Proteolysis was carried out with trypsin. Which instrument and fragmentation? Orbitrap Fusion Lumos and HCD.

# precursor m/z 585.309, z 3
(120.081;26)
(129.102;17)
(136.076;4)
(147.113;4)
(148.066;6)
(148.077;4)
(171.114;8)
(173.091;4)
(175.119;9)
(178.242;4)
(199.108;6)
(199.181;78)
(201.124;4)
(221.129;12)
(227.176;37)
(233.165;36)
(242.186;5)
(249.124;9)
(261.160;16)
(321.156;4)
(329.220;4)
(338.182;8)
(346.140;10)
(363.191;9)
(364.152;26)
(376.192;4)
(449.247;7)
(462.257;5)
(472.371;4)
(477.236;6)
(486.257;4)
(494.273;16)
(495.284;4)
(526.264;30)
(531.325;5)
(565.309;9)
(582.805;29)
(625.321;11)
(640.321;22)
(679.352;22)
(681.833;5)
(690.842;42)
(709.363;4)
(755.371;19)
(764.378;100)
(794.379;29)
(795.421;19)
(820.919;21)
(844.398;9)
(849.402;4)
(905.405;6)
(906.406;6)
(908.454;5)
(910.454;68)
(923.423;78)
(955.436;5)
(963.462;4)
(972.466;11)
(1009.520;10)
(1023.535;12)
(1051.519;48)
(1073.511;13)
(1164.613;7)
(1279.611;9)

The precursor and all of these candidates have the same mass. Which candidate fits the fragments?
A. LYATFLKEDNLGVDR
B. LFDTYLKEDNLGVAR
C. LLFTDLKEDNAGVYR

Best fit: C

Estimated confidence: 0.99
Matched peaks:
* 120.08 = immonium F
* 136.08 = immonium Y
* 175.12 = y1
* 199.18 = a2
* 221.13 = int. FT-CO
* 227.18 = b2
* 233.17 = int. LF-CO
* 242.19 = int. LK
* 249.12 = int. FT
* 261.16 = int. LF
* 321.16 = y2-NH3
* 338.18 = y2
* 346.14 = int. FTD-H2O
* 364.15 = int. FTD
* 477.24 = int. LFTD
* 486.26 = int. DLKE
* 494.27 = y4
* 526.26 = y9^2
* 565.31 = y5
* 582.81 = y10^2
* 640.32 = y11^2
* 679.35 = y6
* 681.83 = y12-H2O^2
* 690.84 = y12^2
* 755.37 = y13-H2O^2
* 764.38 = y13^2
* 794.38 = y7
* 820.92 = y14^2
* 905.41 = y8-H2O
* 906.41 = y8-H2O M+1
* 923.42 = y8
* 1051.52 = y9